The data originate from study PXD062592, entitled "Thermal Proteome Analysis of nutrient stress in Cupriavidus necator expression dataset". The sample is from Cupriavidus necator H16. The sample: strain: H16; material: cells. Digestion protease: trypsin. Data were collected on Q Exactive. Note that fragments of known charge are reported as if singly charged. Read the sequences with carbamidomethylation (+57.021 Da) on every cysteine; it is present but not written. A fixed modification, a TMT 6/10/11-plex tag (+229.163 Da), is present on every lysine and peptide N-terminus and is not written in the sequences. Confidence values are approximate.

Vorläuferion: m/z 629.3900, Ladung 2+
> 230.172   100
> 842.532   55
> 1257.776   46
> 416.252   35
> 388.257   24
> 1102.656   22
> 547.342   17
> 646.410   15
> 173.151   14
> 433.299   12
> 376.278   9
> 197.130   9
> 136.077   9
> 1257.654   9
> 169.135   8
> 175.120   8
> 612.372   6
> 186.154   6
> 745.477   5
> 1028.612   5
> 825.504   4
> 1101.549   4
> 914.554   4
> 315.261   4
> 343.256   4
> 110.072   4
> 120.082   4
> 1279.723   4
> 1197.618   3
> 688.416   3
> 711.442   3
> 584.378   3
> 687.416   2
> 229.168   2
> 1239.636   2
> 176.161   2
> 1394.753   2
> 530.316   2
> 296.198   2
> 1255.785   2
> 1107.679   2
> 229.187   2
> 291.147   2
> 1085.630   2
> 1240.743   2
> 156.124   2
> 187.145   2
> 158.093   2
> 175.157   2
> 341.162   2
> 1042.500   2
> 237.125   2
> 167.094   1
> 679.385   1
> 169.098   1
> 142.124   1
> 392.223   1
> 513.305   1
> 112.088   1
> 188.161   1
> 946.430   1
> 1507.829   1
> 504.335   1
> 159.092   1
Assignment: WPVVNGK
Confidence in the match: very strong, 99%
Precursor mass error: +0.6 ppm; Explained intensity: 66%; Bonds covered: 6 of 6; Residues whose order the peaks leave open: none
Peak annotations: 159.092 -> imm. W, 230.172 -> intact tag, 296.198 -> int PVV, 376.278 -> y1, 388.257 -> a1, 416.252 -> b1, 433.299 -> y2, 513.305 -> b2, 530.316 -> y3-NH3, 547.342 -> y3, 584.378 -> a3, 612.372 -> b3, 646.410 -> y4, 711.442 -> b4, 745.477 -> y5, 825.504 -> y6-NH3, 842.532 -> y6, 1257.776 -> p